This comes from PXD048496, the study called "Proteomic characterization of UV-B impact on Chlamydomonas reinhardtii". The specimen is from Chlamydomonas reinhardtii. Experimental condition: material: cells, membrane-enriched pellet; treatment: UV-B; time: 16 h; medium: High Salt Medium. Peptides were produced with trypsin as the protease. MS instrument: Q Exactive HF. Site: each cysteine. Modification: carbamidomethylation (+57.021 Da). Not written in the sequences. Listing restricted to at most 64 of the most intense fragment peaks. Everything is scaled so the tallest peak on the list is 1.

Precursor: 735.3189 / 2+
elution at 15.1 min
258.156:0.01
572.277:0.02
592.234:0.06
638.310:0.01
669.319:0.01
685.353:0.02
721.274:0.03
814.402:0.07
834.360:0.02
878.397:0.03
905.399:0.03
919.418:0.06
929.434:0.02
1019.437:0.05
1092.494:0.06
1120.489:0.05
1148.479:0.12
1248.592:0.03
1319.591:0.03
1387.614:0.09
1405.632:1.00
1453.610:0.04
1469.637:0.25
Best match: [Formyl]-ERYDEIANEM[Oxidation]R
Est. probability: 50%
Other possibilities: none
Observed mass: 1468.623 Da
What each peak is: {"1148.48": "b_9+", "814.40": "y_7-CH4SO+", "1092.49": "y_9-CH4SO+", "592.23": "b_4+", "1019.44": "b_8+", "1120.49": "a_9+", "1248.59": "y_10-CH4SO+", "721.27": "b_5+", "905.40": "b_7+", "878.40": "y_7+", "834.36": "b_6+", "572.28": "y_5-CH4SO+", "258.16": "y_2-CH4SO+"}